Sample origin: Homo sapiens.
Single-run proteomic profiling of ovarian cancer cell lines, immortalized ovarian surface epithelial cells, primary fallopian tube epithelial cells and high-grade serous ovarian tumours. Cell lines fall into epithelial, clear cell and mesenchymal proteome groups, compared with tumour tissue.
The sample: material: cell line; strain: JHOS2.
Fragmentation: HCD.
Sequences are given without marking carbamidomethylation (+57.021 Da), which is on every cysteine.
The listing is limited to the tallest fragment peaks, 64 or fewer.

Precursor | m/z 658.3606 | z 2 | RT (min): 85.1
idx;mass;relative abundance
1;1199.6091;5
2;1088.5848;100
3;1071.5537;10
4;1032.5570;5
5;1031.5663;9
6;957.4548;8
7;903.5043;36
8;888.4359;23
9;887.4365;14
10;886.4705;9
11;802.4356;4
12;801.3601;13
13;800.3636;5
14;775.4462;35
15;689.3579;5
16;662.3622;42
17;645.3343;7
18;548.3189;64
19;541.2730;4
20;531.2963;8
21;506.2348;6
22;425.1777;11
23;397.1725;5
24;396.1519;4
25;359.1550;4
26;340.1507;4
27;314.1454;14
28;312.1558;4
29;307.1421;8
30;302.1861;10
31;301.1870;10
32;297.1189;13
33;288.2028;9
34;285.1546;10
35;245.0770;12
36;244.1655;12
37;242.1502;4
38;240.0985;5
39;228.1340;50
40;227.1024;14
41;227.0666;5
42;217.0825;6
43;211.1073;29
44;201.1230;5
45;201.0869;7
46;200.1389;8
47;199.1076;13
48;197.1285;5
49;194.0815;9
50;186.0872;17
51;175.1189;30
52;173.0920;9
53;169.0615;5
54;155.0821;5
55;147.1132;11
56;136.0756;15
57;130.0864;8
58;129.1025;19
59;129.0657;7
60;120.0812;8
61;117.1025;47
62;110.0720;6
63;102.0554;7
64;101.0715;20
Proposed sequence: VQGQQLNPYLR, probability 99%
PTMs: none; Molecular formula: C58H94N18O17; Calculated mass: 1314.7044 Da; Error: +1.7 ppm; Bonds covered: 8 of 10; From protein: Ubiquitin-protein ligase E3A (UBE3A, Q05086); Protein's organism: Homo sapiens; Observed mass: 1314.707 Da
Marked peaks: 101.07: Q immonium | 136.08: Y immonium | 175.12: y1 | 186.09: int. QG | 200.14: a2 | 211.11: b2-NH3 | 228.13: b2 | 242.15: int. QL | 285.15: b3 | 288.20: y2 | 314.15: int. QGQ | 531.30: y4-NH3 | 541.27: b5 | 548.32: y4 | 645.33: y5-NH3 | 662.36: y5 | 775.45: y6 | 886.47: y7-NH3 | 903.50: y7 | 1031.57: y8 | 1071.55: y9-NH3 | 1088.58: y9 | 1199.61: y10-NH3